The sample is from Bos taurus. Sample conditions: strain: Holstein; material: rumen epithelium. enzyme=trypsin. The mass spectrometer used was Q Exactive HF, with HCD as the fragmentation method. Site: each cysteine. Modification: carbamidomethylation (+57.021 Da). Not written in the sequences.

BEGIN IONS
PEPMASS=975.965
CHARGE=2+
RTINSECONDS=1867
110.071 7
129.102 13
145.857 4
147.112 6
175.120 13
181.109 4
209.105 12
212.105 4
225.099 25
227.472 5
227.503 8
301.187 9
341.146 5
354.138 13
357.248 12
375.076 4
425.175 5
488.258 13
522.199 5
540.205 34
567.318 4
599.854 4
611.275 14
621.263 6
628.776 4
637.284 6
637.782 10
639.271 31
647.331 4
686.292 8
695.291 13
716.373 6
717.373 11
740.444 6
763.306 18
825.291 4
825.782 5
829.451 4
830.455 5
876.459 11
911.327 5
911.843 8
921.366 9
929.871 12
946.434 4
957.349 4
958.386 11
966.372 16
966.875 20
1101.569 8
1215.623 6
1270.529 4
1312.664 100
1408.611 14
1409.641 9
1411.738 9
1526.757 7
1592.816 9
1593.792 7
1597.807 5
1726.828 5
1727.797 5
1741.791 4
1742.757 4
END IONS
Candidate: SHEADVPGGPGAPENLTFR [0.99]
Modifications: none; Calculated monoisotopic mass: 1949.9232 Da; Intensity explained: 47%; Backbone bonds with an ion: 9 of 18; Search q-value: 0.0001; Protein match: Afadin (AFDN, A0A3Q1M9W3); Residues: 1786-1804; Protein's organism: Bos taurus
Interpreted peaks: 110.071 immonium H, 175.120 y1, 212.105 internal PGG, 225.099 b2, 341.146 internal PEN, 354.138 b3, 425.175 b4, 522.199 b5-H2O, 540.205 b5, 611.275 a6, 621.263 b6-H2O, 639.271 b6, 876.459 y7, 1101.569 y10, 1215.623 y12, 1312.664 y13, 1411.738 y14, 1526.757 y15, 1597.807 y16, 1726.828 y17